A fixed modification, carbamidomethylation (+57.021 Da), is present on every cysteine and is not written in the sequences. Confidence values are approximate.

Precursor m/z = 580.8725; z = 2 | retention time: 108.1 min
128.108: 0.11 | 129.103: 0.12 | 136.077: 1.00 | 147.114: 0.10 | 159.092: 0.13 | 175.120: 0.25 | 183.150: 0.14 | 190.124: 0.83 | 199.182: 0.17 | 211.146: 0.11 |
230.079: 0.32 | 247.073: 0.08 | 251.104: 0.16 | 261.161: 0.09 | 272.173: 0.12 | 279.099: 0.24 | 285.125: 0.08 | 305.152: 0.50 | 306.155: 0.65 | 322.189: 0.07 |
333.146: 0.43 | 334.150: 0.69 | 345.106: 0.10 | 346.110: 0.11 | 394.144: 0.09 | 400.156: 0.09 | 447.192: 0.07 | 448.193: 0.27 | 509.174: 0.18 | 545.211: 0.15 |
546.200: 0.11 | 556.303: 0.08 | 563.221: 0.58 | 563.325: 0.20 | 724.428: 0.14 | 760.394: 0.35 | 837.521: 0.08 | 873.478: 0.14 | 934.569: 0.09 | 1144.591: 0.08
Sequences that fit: {"ILPLLTTYVK": "very likely, 90%"}
Precursor error: +7.6 ppm
Share of listed intensity explained: 18%
Cleavages seen: 4 of 9
Protein: Elongator complex protein 1 (Elp1, D9N4J5)
Residues: 790-799
Observed mass: 1159.730 Da
Order not shown by the fragments: L5-V9
Fragment ions: 136.08 -> imm. Y | 199.18 -> a2 | 724.43 -> y6 | 129.10 -> y1-H2O | 147.11 -> y1 | 934.57 -> y8 | 837.52 -> y7

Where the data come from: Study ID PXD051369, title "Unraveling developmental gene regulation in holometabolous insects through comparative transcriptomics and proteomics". Species of origin: Bombyx mori. Recorded for this sample: material: whole animal; time: egg, freshly laid (white); stage: egg. The proteins were cleaved with trypsin. MS/MS on Orbitrap Exploris 480, fragmentation by HCD.